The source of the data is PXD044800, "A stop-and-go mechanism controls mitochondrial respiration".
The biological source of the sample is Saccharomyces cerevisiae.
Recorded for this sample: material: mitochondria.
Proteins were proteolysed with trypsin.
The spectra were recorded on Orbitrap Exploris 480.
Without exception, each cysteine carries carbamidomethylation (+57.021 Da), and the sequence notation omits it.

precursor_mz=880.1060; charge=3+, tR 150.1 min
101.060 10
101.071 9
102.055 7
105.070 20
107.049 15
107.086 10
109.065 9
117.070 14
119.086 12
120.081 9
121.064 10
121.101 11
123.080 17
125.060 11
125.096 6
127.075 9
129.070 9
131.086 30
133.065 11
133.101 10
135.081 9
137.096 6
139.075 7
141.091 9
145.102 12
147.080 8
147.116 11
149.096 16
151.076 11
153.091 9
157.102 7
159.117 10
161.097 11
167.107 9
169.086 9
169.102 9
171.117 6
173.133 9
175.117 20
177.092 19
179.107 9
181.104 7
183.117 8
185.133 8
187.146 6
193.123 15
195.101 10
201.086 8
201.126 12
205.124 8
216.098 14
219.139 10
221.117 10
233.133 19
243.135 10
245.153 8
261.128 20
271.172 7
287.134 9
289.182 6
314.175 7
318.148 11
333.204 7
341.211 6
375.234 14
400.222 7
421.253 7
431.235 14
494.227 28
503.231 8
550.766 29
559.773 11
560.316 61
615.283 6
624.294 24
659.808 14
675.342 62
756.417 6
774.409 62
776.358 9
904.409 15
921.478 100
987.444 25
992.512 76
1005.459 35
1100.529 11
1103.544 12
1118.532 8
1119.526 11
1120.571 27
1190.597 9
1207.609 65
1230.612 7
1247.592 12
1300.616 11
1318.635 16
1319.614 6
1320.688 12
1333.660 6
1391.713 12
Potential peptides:
  M[Oxidation]LGLSQ[Deamidated]EQTIEALSQAFVDGQSLR | 85%
  M[Oxidation]LGLSQEQ[Deamidated]TIEALSQAFVDGQSLR | 10%
These differ only in where the modification sits.
Intensity explained: 54% | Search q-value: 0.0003 | Protein match: Probable 2-methylcitrate dehydratase (PDH1, Q12428) | Protein positions: 214-237 | Taxon: Saccharomyces cerevisiae | Neutral mass: 2637.296 Da | Residues the ladder does not order: M1-L2, S5-E7, G20-Q21, S22-L23
Annotated peaks for the first candidate: 101.071 is immonium Q | 102.055 is immonium E | 120.081 is immonium F | 175.117 is y1 | 201.086 is internal EA | 216.098 is internal SQ | 233.133 is a2 | 243.135 is internal IE | 261.128 is b2 | 271.172 is y2-NH3 | 287.134 is internal SQA | 318.148 is b3 | 375.234 is y3 | 400.222 is internal ALSQ | 431.235 is b4 | 560.316 is y5 | 675.342 is y6 | 774.409 is y7 | 776.358 is b7 | 904.409 is b8 | 921.478 is y8 | 987.444 is b9-H2O | 992.512 is y9 | 1005.459 is b9 | 1100.529 is b10-H2O | 1103.544 is y10-NH3 | 1118.532 is b10 | 1120.571 is y10 | 1190.597 is y11-NH3 | 1207.609 is y11 | 1247.592 is b11 | 1300.616 is b12-H2O | 1318.635 is b12 | 1320.688 is y12 | 1391.713 is y13